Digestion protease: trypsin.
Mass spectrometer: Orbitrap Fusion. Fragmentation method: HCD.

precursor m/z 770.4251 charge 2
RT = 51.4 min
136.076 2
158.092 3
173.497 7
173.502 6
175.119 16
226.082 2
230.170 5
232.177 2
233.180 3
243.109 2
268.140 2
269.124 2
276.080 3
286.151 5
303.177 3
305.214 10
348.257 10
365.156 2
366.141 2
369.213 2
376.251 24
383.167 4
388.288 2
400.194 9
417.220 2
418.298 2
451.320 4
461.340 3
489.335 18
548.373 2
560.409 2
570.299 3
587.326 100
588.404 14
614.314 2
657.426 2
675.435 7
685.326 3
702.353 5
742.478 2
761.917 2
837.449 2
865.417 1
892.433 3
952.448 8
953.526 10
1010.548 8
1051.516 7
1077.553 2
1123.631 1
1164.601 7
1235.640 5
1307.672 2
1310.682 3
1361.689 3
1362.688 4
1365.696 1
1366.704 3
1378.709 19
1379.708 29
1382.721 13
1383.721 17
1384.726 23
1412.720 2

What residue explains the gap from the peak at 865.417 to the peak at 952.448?
They sit 87.031 apart, and that matches serine (S) (residue mass 87.032).

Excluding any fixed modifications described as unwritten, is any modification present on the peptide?
Yes, the peptide carries a TMTpro tag on the N-terminus.

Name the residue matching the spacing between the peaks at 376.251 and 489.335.
It works out to 113.084, which fits leucine or isoleucine (L/I) (residue mass 113.084).

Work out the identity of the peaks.
y(1) 175.12
y(2) 303.18
y(3) 417.22
y(5) 587.33
y(6) 702.35
y(7) 865.42
y(8) 952.45
y(9) 1051.52
y(10) 1164.60
b(1) 376.25
b(2) 489.34
b(3) 588.40
b(4) 675.44
b(6) 953.53
b(7) 1010.55
b(8) 1123.63
y(1)-NH3 158.09
y(2)-NH3 286.15
y(3)-NH3 400.19
y(5)-NH3 570.30
y(6)-NH3 685.33
b(4)-H2O 657.43
a(1) 348.26
a(2) 461.34
a(3) 560.41
precursor-NH3^2+ 761.92
int NQ 243.11
immonium Y 136.08
intact tag 305.21

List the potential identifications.
(tmtpro)-ALVSYDGLNQR, probability 0.99

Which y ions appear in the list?
y1, y2, y3, y5, y6, y7, y8, y9 and y10.

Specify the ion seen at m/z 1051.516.
mz=1051.516; ion=y(9); description=the last 9 residues (VSYDGLNQR), charge 1+

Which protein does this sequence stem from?
Mammalian ependymin-related protein 1 (Epdr1, Q5XII0), residues 65 to 75.

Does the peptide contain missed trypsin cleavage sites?
No, none.